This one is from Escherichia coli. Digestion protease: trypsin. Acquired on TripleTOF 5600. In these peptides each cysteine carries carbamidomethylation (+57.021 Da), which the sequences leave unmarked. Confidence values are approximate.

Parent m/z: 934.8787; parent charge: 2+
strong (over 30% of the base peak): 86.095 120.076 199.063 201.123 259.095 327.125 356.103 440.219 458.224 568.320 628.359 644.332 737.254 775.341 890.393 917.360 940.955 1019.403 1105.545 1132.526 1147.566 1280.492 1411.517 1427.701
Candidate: DAISAMWDELEEDSEE, probable
Formula: C77H113N17O35S
Calculated monoisotopic mass: 1867.7306 Da
Precursor mass error: +6.6 ppm
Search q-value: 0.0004
Source protein: Chaperone protein YcdY (ycdY, P75915)
Position in protein: 169-184
Precursor neutral mass: 1867.743 Da
Peak annotations: {"86.095": "Imm-L/I", "259.095": "y2-H2O", "440.219": "b5-H2O", "458.224": "b5", "737.254": "y6", "775.341": "b7", "1019.403": "b9", "1280.492": "y10", "1411.517": "y11"}